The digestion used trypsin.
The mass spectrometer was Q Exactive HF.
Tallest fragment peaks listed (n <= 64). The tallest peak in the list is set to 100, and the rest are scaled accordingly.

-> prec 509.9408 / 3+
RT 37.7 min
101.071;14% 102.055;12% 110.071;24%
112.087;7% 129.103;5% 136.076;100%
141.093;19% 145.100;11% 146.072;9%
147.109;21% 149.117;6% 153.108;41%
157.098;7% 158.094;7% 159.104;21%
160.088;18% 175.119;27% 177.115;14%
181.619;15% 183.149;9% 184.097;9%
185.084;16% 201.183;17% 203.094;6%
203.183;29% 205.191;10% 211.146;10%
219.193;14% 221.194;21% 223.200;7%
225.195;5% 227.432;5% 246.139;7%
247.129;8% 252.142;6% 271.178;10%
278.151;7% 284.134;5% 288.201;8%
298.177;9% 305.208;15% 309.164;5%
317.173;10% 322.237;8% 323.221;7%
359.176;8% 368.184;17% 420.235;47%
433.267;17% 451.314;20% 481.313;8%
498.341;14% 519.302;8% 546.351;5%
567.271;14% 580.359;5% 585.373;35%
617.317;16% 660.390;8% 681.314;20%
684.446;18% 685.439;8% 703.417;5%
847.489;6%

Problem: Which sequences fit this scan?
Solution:
* [iTRAQ8plex]-DM[Oxidation]NYVSPIIR (0.99)

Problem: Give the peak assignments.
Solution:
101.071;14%[n/a] 102.055;12%[n/a] 110.071;24%[n/a]
112.087;7%[imm R-NH3] 129.103;5%[n/a] 136.076;100%[imm Y]
141.093;19%[n/a] 145.100;11%[n/a] 146.072;9%[n/a]
147.109;21%[n/a] 149.117;6%[n/a] 153.108;41%[n/a]
157.098;7%[n/a] 158.094;7%[y1-NH3] 159.104;21%[n/a]
160.088;18%[n/a] 175.119;27%[y1] 177.115;14%[n/a]
181.619;15%[n/a] 183.149;9%[n/a] 184.097;9%[n/a]
185.084;16%[n/a] 201.183;17%[n/a] 203.094;6%[n/a]
203.183;29%[n/a] 205.191;10%[n/a] 211.146;10%[n/a]
219.193;14%[n/a] 221.194;21%[n/a] 223.200;7%[n/a]
225.195;5%[n/a] 227.432;5%[n/a] 246.139;7%[n/a]
247.129;8%[n/a] 252.142;6%[n/a] 271.178;10%[y2-NH3]
278.151;7%[n/a] 284.134;5%[n/a] 288.201;8%[y2]
298.177;9%[internal-SPI] 305.208;15%[n/a] 309.164;5%[n/a]
317.173;10%[n/a] 322.237;8%[n/a] 323.221;7%[n/a]
359.176;8%[n/a] 368.184;17%[n/a] 420.235;47%[b1]
433.267;17%[n/a] 451.314;20%[n/a] 481.313;8%[y4-NH3]
498.341;14%[y4] 519.302;8%[n/a] 546.351;5%[n/a]
567.271;14%[b2] 580.359;5%[n/a] 585.373;35%[y5]
617.317;16%[b3-CH4SO] 660.390;8%[n/a] 681.314;20%[b3]
684.446;18%[y6] 685.439;8%[n/a] 703.417;5%[n/a]
847.489;6%[y7]

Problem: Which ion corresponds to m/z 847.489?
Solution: The signal at m/z 847.489 corresponds to y7, namely the last 7 residues (YVSPIIR), charge 1+.

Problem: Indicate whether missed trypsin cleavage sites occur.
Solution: Count: 0.

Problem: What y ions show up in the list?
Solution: y1, y2, y4, y5, y6 and y7.